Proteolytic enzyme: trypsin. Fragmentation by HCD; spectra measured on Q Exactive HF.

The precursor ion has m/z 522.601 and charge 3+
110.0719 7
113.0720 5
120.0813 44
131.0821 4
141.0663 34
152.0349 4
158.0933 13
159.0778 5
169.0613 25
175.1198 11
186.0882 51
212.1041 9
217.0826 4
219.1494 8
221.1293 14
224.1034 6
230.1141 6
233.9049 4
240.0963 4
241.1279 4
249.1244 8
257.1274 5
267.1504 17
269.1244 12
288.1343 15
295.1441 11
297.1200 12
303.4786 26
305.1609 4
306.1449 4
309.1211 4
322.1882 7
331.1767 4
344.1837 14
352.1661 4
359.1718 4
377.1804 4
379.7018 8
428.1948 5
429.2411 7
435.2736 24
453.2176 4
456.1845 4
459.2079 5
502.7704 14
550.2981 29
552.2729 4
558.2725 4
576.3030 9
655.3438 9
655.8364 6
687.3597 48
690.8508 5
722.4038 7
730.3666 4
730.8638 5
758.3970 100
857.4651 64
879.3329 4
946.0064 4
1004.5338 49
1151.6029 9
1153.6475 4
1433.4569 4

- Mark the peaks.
  y1 +R = 175.1198; y2 +F = 322.1882; y3 +I = 435.2736; y4 +D = 550.2981; y5 +H = 687.3597; y5++ = 344.1837; y6 +A = 758.3970; y6++ = 379.7018; y7 +V = 857.4651; y7++ = 429.2411; y8 +F = 1004.5338; y8++ = 502.7704; y9 +F = 1151.6029; y9++ = 576.3030; y11++ +GT = 655.3438; b2 +AN = 186.0882; b3 +A = 257.1274; y2-NH3 = 305.1609; b2-NH3 = 169.0613; b3-NH3 = 240.0963; b4-NH3 = 297.1200; a2 = 158.0933; internal GT-CO = 131.0821; internal GT-H2O = 141.0663; internal GT = 159.0778; internal AGT-H2O = 212.1041; internal TF-CO = 221.1293; internal AGT = 230.1141; internal TF = 249.1244; internal FF-CO = 267.1504; internal GTF-H2O = 288.1343; internal FF = 295.1441; internal GTF = 306.1449; internal AGTF = 377.1804; internal GTFF = 453.2176; imm. H = 110.0719; imm. F = 120.0813

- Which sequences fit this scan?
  {"ANAGTFFVAHDIFR": "confident, 99%"}

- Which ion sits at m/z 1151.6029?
  The identity of the m/z 1151.6029 peak is y9: the last 9 residues (FFVAHDIFR), charge 1+.

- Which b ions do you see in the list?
  b2 and b3.